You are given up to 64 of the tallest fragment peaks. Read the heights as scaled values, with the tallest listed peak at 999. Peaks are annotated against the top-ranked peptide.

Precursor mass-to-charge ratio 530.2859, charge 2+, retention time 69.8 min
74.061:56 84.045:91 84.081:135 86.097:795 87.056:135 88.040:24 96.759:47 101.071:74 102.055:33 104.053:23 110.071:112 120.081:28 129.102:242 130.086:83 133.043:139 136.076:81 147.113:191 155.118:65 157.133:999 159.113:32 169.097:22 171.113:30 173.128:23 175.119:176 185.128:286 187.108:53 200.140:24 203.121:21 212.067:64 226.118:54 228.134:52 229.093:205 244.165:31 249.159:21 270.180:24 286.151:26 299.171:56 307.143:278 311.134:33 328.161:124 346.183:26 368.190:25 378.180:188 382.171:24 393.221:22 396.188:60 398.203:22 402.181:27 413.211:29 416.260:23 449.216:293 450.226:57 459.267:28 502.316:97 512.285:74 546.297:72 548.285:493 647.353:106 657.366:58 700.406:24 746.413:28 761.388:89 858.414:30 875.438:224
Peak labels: y1 (147.113), y2 (307.143), y3 (378.180), y4 (449.216), y5 (548.285), y6 (647.353), y7 (761.388), y8 (875.438), b2 (185.128), b3 (299.171), b4 (413.211), b5 (512.285), y1-18 (129.102), y1-17 (130.086), y8-17 (858.414), b4-17 (396.188), a2 (157.133), internal VA (171.113), internal IN-28 (200.140), internal IN (228.134), internal NN (229.093), internal VVA (270.180), internal NNV (328.161), internal VAAC(cam) (402.181), K-17 immonium (84.081), L/I immonium (86.097), N immonium (87.056), C(cam) immonium (133.043)
Matches:
1) AINNVVAAC(cam)K: 0.99
Theoretical neutral mass: 1058.5543 Da
Precursor error: +2.8 ppm
Cleavages seen: 8 of 9
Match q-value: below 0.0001
Measured neutral mass: 1058.557 Da
Order taken from the database: A1-I2

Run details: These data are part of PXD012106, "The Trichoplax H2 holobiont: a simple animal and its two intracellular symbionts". In terms of species, the sample is from Trichoplax sp. H2. Sample details: material: whole animals. Proteins were subjected to digestion with trypsin. Fragmentation was carried out by HCD, with Q Exactive as the instrument.